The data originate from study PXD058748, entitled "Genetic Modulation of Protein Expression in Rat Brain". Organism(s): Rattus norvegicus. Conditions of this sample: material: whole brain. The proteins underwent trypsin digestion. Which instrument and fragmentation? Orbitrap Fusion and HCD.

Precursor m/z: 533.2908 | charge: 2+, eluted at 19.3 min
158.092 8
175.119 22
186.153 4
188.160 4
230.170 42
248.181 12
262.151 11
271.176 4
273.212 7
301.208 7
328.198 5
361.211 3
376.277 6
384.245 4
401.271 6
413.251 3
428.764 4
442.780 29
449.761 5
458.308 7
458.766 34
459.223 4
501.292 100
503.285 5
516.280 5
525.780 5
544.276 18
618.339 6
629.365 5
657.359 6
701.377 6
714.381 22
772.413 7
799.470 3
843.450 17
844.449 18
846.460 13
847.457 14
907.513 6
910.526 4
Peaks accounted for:
175.119  y1 +R
458.308  y4 +IGL
618.339  y5 +C(cam)
301.208  b1 +(tmt)-A
158.092  y1-NH3
271.176  y2-NH3
328.198  y3-NH3
701.377  y6-CH4SO
384.245  b2-CH4SO
544.276  b3-CH4SO
657.359  b4-CH4SO
714.381  b5-CH4SO
273.212  a1
501.292  prec-CH4SO++
230.170  cleaved tag
What it could be: {"(tmt)-AM(ox)C(cam)IGLR": "very likely, 90%"}
Modifications: a TMT 6/10/11-plex tag on the N-terminus, oxidation on M2 and carbamidomethylation on C3
Monoisotopic mass: 1064.5674 Da
Precursor error: -0.3 ppm
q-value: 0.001
Protein's organism: Rattus norvegicus
Observed mass: 1064.567 Da
Order not shown by the fragments: I4-L6